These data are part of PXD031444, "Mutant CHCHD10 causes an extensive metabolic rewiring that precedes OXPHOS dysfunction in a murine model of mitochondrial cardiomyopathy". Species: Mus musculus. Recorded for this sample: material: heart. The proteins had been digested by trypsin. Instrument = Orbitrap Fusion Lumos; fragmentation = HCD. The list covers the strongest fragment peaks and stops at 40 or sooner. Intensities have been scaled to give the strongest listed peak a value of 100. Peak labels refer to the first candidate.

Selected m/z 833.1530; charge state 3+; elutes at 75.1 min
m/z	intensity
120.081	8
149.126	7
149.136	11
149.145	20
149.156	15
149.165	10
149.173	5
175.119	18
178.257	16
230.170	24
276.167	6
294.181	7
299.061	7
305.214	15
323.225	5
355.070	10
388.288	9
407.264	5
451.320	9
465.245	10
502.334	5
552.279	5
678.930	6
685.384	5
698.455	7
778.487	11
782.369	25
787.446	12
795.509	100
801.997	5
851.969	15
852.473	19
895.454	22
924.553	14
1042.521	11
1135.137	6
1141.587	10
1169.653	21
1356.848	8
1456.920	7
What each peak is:
175.119 y1
276.167 y2
502.334 y4
698.455 y6
795.509 y7
924.553 y8
1356.848 y9
678.930 y9 2+
801.997 y11 2+
465.245 b1
552.279 b2
782.369 b4
895.454 b5
1042.521 b6
1141.587 b7
787.446 b8 2+
851.969 b9 2+
778.487 y7-NH3
294.181 int(PPV)
407.264 int(PPVL)
120.081 imm. F
305.214 tag ion
852.473 b9 2+ M+1
Match: [+304.2071]-C[+57.0215]STELFVK[+304.2071]EPPVLITR - 99%
Mods: a TMTpro tag on the N-terminus, carbamidomethylation on C1 and a TMTpro tag on K8
Matched intensity: 65%
Cleavages seen: 12 of 15
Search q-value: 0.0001
Protein: Myosin-binding protein C, cardiac-type (Mybpc3, O70468)
Residues: 439-454
Residues whose order the peaks leave open: T3-E4, P11-V12